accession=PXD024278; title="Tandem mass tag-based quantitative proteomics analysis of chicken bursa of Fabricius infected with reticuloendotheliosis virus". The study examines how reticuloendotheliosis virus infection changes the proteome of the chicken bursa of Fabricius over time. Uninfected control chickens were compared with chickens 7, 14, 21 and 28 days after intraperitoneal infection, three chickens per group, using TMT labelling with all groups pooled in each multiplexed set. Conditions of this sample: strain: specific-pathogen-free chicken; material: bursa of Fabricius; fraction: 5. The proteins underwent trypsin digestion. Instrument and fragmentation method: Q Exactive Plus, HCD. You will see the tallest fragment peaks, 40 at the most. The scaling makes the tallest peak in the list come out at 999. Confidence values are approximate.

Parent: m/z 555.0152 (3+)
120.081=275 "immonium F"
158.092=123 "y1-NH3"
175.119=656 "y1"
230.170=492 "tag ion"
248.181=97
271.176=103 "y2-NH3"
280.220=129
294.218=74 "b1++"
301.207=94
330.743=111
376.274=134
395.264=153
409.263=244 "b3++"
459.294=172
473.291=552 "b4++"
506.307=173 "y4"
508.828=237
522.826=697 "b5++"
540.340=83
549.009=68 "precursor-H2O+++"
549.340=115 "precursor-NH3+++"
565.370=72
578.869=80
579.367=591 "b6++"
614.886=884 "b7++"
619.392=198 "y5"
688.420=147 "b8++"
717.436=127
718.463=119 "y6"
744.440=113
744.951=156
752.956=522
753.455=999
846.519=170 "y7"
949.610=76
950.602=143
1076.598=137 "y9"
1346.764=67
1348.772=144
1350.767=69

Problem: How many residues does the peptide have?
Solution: 10 amino acid residues.

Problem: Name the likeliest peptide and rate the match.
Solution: (+229.16)-K(+229.16)TEQVIAFLR
Conf.: 99%

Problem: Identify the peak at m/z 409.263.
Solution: It is b3++ at m/z 409.263: the first 3 residues (KTE), charge 2+.

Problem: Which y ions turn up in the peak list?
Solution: y1, y4, y5, y6, y7 and y9.